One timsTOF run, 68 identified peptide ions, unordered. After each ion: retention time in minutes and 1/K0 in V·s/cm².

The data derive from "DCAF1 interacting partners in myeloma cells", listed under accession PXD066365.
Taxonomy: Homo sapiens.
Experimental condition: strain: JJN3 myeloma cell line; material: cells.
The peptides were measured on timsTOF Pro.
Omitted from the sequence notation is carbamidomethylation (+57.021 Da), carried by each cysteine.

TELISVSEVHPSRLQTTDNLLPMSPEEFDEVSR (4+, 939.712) RT 98.0 min; 1/K0 = 0.925
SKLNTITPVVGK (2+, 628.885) RT 45.5 min; 1/K0 = 0.920
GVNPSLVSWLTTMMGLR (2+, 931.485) RT 118.7 min; 1/K0 = 1.130
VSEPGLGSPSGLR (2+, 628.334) RT 52.3 min; 1/K0 = 0.924
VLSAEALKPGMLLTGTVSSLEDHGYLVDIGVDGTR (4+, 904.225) RT 108.7 min; 1/K0 = 1.127
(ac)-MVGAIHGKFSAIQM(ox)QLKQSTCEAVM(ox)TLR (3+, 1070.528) RT 102.2 min; 1/K0 = 1.091
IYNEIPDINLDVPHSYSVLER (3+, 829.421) RT 97.4 min; 1/K0 = 0.939
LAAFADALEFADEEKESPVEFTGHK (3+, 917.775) RT 96.3 min; 1/K0 = 1.090
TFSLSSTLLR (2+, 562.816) RT 85.1 min; 1/K0 = 0.885
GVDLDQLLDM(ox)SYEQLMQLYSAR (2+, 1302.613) RT 118.8 min; 1/K0 = 1.345
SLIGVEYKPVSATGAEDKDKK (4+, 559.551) RT 51.0 min; 1/K0 = 0.874
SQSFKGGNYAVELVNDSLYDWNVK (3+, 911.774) RT 102.1 min; 1/K0 = 0.998
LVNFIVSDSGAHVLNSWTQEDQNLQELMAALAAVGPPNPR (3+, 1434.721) RT 117.5 min; 1/K0 = 1.263
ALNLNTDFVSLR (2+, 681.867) RT 90.7 min; 1/K0 = 0.943
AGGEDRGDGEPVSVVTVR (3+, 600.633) RT 50.3 min; 1/K0 = 0.808
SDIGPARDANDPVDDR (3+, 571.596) RT 43.8 min; 1/K0 = 0.773
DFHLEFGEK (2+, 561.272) RT 67.9 min; 1/K0 = 0.867
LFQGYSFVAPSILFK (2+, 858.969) RT 107.9 min; 1/K0 = 1.090
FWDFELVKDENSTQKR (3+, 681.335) RT 77.7 min; 1/K0 = 0.906
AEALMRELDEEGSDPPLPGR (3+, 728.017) RT 80.8 min; 1/K0 = 0.858
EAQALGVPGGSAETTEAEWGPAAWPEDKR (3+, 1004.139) RT 89.2 min; 1/K0 = 1.008
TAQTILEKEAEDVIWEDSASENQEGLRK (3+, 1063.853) RT 93.9 min; 1/K0 = 1.189
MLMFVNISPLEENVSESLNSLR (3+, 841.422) RT 113.6 min; 1/K0 = 1.069
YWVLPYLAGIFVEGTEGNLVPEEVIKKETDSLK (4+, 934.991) RT 117.6 min; 1/K0 = 1.092
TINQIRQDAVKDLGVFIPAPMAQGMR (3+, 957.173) RT 101.2 min; 1/K0 = 1.035
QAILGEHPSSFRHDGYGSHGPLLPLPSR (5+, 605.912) RT 72.0 min; 1/K0 = 0.881
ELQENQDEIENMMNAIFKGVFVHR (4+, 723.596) RT 113.1 min; 1/K0 = 0.925
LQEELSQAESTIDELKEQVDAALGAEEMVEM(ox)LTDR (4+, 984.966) RT 118.4 min; 1/K0 = 1.169
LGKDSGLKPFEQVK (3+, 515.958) RT 48.1 min; 1/K0 = 0.840
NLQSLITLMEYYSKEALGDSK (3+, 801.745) RT 115.2 min; 1/K0 = 1.024
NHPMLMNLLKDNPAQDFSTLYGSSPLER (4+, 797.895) RT 104.6 min; 1/K0 = 1.014
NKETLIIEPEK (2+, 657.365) RT 46.2 min; 1/K0 = 0.920
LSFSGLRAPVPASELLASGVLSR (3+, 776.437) RT 102.2 min; 1/K0 = 0.920
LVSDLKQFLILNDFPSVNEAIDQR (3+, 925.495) RT 108.9 min; 1/K0 = 0.997
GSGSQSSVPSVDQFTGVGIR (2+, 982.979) RT 82.9 min; 1/K0 = 1.110
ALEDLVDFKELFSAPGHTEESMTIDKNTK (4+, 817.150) RT 99.5 min; 1/K0 = 1.028
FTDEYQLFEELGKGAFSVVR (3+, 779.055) RT 108.8 min; 1/K0 = 0.892
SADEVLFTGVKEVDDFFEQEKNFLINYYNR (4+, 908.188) RT 118.7 min; 1/K0 = 1.065
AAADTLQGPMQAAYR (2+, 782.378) RT 63.4 min; 1/K0 = 0.998
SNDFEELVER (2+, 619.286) RT 72.0 min; 1/K0 = 0.889
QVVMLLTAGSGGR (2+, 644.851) RT 69.6 min; 1/K0 = 0.913
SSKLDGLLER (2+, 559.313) RT 52.6 min; 1/K0 = 0.869
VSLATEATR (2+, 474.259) RT 38.5 min; 1/K0 = 0.807
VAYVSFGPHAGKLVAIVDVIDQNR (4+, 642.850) RT 97.2 min; 1/K0 = 0.920
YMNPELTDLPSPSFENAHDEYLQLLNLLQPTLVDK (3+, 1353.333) RT 115.7 min; 1/K0 = 1.248
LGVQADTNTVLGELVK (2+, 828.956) RT 93.8 min; 1/K0 = 1.064
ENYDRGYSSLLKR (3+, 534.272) RT 51.3 min; 1/K0 = 0.809
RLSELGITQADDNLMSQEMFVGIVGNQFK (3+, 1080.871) RT 107.4 min; 1/K0 = 1.104
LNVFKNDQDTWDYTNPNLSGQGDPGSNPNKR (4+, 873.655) RT 77.4 min; 1/K0 = 0.978
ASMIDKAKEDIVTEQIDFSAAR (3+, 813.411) RT 88.7 min; 1/K0 = 0.933
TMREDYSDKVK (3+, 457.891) RT 14.2 min; 1/K0 = 0.742
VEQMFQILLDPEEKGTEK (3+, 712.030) RT 94.5 min; 1/K0 = 0.959
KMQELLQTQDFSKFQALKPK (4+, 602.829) RT 78.3 min; 1/K0 = 0.847
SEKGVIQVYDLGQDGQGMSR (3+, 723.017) RT 70.5 min; 1/K0 = 0.861
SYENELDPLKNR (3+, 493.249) RT 58.8 min; 1/K0 = 0.785
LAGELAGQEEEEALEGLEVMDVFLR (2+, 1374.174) RT 118.7 min; 1/K0 = 1.353
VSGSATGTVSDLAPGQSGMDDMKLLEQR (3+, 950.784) RT 88.2 min; 1/K0 = 1.091
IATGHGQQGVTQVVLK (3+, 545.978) RT 47.3 min; 1/K0 = 0.764
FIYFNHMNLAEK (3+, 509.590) RT 75.8 min; 1/K0 = 0.829
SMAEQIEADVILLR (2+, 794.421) RT 104.0 min; 1/K0 = 1.028
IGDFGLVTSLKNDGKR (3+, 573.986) RT 67.8 min; 1/K0 = 0.844
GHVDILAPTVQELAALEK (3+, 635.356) RT 97.2 min; 1/K0 = 0.923
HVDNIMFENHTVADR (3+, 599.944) RT 51.5 min; 1/K0 = 0.887
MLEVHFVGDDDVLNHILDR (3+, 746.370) RT 100.4 min; 1/K0 = 0.983
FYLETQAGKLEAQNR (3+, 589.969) RT 63.9 min; 1/K0 = 0.854
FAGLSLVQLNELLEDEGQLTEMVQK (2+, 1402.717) RT 116.1 min; 1/K0 = 1.393
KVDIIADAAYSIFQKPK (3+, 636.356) RT 90.3 min; 1/K0 = 0.938
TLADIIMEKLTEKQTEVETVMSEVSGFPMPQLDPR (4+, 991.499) RT 118.1 min; 1/K0 = 0.971